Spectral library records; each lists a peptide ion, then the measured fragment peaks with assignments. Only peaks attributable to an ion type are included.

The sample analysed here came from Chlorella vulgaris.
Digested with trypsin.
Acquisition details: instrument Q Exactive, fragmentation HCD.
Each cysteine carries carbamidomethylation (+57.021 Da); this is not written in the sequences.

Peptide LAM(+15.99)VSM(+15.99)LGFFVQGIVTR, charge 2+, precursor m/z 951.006
101.071,15.5 (imm(Q))
120.081,100.0 (imm(F))
175.118,73.1 (y(1))
185.128,14.8 (b(2))
268.166,34.6 (b(3)-CH4SO)
276.165,12.4 (y(2))
332.164,58.8 (b(3))
375.235,15.2 (y(3))
665.303,12.6 (b(6))
673.395,14.7 (y(6))
772.470,20.0 (y(7))
919.524,47.8 (y(8))
1123.630,92.6 (y(10))
1236.695,33.5 (y(11))
1237.696,40.6 (y(11) isotope)
1470.754,17.6 (y(13))
Confidence: very high

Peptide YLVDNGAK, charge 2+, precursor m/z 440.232
129.102,70.9 (y(1)-H2O)
130.086,36.4 (y(1)-NH3)
136.076,100.0 (imm(Y))
147.113,65.5 (y(1))
218.150,3.5 (y(2))
249.159,24.1 (a(2))
277.154,7.0 (b(2))
389.213,7.0 (y(4))
431.717,3.9 (p-NH3(2+))
504.245,3.3 (y(5))
603.306,14.2 (y(6))
Confidence: very high

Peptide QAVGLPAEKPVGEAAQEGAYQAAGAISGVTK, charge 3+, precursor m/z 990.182
101.071,51.9 (a(1))
129.102,65.9 (y(1)-H2O)
136.076,62.9 (imm(Y))
141.102,17.1 (int(PA-CO))
147.113,32.2 (y(1))
169.097,38.2 (int(PA))
172.107,63.6 (a(2))
183.076,22.8 (b(2)-NH3)
200.103,94.0 (b(2))
248.160,54.1 (y(2))
254.149,16.6 (int(PVG))
258.108,35.2 (int(QE))
268.165,18.9 (int(GLP))
271.139,16.3 (int(AAQ))
282.145,42.7 (b(3)-NH3)
298.139,42.7 (int(PAE))
299.171,77.7 (b(3))
338.181,20.1 (b(4)-H2O)
339.164,94.0 (b(4)-NH3)
356.193,54.2 (b(4))
404.250,19.6 (y(4))
426.234,41.3 (int(PAEK))
451.268,19.7 (b(5)-H2O)
491.281,54.1 (y(5))
604.367,18.0 (y(6))
732.419,65.4 (y(8))
803.460,100.0 (y(9))
874.510,72.3 (y(10))
985.531,20.5 (y(11)-NH3)
1165.618,73.6 (y(12))
1166.604,44.2 (y(24)(2+))
1293.683,69.3 (y(14))
Confidence: very high